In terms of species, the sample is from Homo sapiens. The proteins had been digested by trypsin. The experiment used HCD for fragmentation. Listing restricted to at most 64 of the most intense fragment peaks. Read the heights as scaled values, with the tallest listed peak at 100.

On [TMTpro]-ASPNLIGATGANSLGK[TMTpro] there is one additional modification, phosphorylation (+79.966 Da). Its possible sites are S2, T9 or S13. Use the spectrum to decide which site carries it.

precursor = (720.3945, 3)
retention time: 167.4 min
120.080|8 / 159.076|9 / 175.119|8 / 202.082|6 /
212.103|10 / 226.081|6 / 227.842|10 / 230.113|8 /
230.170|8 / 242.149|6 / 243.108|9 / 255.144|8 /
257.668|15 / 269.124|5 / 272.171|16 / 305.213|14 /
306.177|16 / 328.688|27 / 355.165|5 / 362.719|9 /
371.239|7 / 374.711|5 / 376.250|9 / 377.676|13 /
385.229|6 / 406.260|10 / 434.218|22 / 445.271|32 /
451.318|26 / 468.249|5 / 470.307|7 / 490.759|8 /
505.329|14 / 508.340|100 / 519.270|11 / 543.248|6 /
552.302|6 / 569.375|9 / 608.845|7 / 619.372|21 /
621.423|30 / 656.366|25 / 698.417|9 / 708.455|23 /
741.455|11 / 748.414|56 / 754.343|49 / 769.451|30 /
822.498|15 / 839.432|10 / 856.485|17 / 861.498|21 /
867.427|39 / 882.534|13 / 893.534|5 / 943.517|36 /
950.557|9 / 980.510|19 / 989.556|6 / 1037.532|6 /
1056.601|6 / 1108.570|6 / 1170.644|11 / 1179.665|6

site: S2 | peptide: [TMTpro]-AS[Phospho]PNLIGATGANSLGK[TMTpro]. Evidence: b4 at 754.343, b5 at 867.427 and b6 at 980.510. Fits S2. Does not fit T9. Evidence: y4 at 708.455, b4 at 754.343 and b5 at 867.427. Fits S2. Does not fit S13.

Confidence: 0.99
Ions assigned: 159.076 -> int(TG); 202.082 -> int(NS); 212.103 -> int(PN); 230.113 -> int(GAT); 242.149 -> int(IGA); 243.108 -> int(GAN); 305.213 -> cleaved tag; 376.250 -> b1; 445.271 -> b2-H3PO4; 451.318 -> y1; 508.340 -> y2; 543.248 -> b2; 621.423 -> y3; 656.366 -> b4-H3PO4; 708.455 -> y4; 754.343 -> b4; 769.451 -> b5-H3PO4; 822.498 -> y5; 839.432 -> a5; 867.427 -> b5; 882.534 -> b6-H3PO4; 893.534 -> y6; 950.557 -> y7; 980.510 -> b6; 1037.532 -> b7; 1108.570 -> b8; 1179.665 -> y10